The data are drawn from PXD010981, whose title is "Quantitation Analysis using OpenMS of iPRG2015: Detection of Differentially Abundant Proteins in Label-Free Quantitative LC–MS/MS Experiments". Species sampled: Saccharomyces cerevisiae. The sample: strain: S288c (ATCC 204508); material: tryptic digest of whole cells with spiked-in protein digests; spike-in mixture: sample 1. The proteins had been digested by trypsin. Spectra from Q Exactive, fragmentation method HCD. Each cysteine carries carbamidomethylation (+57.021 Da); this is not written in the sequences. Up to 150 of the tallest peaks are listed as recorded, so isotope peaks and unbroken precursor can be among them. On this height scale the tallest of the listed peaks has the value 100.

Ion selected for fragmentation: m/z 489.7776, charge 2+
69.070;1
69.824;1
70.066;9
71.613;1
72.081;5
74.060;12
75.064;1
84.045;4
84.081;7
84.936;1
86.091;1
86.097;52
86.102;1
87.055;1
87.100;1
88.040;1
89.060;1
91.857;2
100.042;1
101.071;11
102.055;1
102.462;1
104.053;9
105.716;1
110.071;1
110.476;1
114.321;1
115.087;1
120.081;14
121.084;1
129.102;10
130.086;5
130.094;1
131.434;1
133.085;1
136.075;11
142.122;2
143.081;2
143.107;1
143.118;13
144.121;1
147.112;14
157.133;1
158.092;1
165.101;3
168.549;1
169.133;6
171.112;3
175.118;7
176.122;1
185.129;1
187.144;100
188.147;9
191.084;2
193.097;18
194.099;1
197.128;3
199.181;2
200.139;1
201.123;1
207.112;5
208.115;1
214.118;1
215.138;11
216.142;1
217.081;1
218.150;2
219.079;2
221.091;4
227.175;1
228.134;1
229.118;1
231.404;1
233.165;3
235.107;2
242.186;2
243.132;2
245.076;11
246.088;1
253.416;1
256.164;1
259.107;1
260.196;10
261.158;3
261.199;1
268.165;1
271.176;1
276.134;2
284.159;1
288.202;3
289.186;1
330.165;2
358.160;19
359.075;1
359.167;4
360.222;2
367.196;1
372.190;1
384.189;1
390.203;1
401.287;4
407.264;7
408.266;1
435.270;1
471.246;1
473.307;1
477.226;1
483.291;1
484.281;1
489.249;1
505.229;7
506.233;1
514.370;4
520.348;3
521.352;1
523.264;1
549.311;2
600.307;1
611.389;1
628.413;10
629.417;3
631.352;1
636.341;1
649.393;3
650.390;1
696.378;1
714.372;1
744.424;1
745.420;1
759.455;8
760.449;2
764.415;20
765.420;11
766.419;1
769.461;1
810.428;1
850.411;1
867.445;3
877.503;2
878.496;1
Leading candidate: TLDELFLK 99%
PTMs: none
Chemical formula: C46H75N9O14
Intensity explained: 63%
Cleavages seen: 7 of 7
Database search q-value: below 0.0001
Taxon: Saccharomyces cerevisiae
Precursor neutral mass: 977.541 Da
Peak labels: 187.144 a2 | 86.097 imm(L/I) | 764.415 y6 | 358.160 internal LDE | 120.081 imm(F) | 147.112 y1 | 74.060 a1 | 215.138 b2 | 245.076 internal DE | 765.420 y6 iso1 | 260.196 y2 | 129.102 y1-H2O | 188.147 a2 iso1 | 407.264 y3 | 84.081 imm(K-NH3) | 505.229 internal DELF | 130.086 y1-NH3 | 84.045 imm(E-H2O) | 261.158 internal LF | 649.393 y5 | 233.165 internal LF-CO | 520.348 y4 | 197.128 b2-H2O | 330.165 b3 | 877.503 y7 | 243.132 internal EL | 242.186 y2-H2O | 408.266 y3 iso1 | 87.100 imm(L/I) iso1 | 766.419 y6 iso2 | 201.123 internal LD-CO | 521.352 y4 iso1 | 216.142 b2 iso1 | 650.390 y5 iso1 | 229.118 internal LD | 261.199 y2 iso1 | 217.081 internal DE-CO | 390.203 internal ELF | 102.055 imm(E) | 506.233 internal DELF iso1 | 372.190 internal ELF-H2O | 121.084 imm(F) iso1 | 88.040 imm(D) | 471.246 internal LDEL | 75.064 a1 iso1